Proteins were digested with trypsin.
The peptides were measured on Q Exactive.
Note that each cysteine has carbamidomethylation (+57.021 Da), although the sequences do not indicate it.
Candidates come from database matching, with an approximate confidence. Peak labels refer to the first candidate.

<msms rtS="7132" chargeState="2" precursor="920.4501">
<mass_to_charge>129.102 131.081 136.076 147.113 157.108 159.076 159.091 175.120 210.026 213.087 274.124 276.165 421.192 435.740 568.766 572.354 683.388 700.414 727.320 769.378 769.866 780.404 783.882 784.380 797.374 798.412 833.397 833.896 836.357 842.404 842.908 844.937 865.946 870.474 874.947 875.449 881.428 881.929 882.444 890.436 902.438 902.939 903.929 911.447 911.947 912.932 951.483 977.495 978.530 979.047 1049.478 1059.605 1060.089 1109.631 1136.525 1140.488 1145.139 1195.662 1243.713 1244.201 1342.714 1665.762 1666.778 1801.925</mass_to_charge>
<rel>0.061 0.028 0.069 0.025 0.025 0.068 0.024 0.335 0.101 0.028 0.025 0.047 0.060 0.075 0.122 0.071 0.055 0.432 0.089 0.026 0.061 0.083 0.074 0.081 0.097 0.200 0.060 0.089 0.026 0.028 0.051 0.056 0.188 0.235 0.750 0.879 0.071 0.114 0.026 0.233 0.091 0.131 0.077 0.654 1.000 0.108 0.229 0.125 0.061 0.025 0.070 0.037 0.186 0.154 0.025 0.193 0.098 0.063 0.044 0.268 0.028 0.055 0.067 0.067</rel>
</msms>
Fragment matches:
175.120,y1
572.354,y5
700.414,y6
1136.525,y9
568.766,y9 2+
274.124,b2
421.192,b3
1140.488,b9
1665.762,b14
157.108,y1-H2O
683.388,y6-NH3
836.357,y7-NH3
911.447,parent-H2O 2+
911.947,parent-NH3 2+
159.091,imm W
1666.778,b14 M+1
Candidate: ICFLAVPWDQGQIVR plus a calcium ion in place of two protons (+37.947 Da), site not determined (uncertain, 40%) or another sequence or form (uncertain, 60%)
Precursor neutral mass: 1838.886 Da